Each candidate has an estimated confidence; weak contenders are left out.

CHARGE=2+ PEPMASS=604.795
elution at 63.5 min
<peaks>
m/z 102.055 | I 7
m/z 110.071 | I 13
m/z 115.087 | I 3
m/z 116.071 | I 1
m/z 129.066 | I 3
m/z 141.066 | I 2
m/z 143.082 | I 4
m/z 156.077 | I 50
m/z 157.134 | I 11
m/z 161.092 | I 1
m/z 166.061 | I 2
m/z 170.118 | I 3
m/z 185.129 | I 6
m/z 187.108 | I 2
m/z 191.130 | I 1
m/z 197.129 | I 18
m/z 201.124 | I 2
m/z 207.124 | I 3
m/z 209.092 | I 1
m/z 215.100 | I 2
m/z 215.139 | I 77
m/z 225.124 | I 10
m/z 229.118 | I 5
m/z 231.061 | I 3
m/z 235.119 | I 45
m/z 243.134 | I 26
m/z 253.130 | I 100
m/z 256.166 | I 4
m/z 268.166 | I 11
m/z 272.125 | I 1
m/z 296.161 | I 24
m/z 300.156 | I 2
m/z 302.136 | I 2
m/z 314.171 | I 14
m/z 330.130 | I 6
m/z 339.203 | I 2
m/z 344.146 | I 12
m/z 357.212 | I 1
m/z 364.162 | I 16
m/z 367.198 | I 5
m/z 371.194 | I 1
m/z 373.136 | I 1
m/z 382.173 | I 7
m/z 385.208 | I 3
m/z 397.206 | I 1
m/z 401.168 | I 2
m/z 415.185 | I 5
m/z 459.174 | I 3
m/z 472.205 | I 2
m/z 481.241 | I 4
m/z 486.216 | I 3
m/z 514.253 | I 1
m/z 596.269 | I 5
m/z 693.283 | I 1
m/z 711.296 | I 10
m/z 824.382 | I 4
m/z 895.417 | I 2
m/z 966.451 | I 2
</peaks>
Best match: ELAAIDDVEPH (0.99)
Molecular formula: C52H81N13O20 | Share of listed intensity explained: 88% | Backbone bonds with an ion: 9 of 10 | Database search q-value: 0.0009 | Residues the ladder does not order: E1-L2
Interpreted peaks: 102.055 a1 | 110.071 H immonium | 115.087 int. AA-CO | 143.082 int. AA | 156.077 y1 | 157.134 int. LA-CO | 185.129 int. LA | 201.124 int. ID-CO | 215.139 a2 | 225.124 b2-H2O | 229.118 int. ID | 231.061 int. DD | 235.119 y2-H2O | 243.134 b2 | 253.130 y2 | 256.166 int. LAA | 296.161 b3-H2O | 300.156 int. AID | 314.171 b3 | 330.130 int. DDV | 344.146 int. IDD | 357.212 a4 | 364.162 y3-H2O | 367.198 b4-H2O | 371.194 int. AAID | 382.173 y3 | 385.208 b4 | 415.185 int. AIDD | 459.174 int. DDVE | 481.241 y4 | 596.269 y5 | 693.283 y6-H2O | 711.296 y6 | 824.382 y7 | 895.417 y8 | 966.451 y9

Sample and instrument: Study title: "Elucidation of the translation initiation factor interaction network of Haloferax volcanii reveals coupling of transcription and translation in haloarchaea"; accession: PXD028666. Source organism: Haloferax volcanii. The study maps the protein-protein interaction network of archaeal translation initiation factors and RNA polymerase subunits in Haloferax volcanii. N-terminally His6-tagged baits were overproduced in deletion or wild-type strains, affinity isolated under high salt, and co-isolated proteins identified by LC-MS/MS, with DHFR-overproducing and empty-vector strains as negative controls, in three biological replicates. Conditions of this sample: material: cytoplasmic extract, nickel affinity eluate; extract: His6-tag co-affinity isolation, tryptic digest. Enzymatic digestion was performed using trypsin. MS/MS on LTQ Orbitrap Velos, fragmentation by HCD.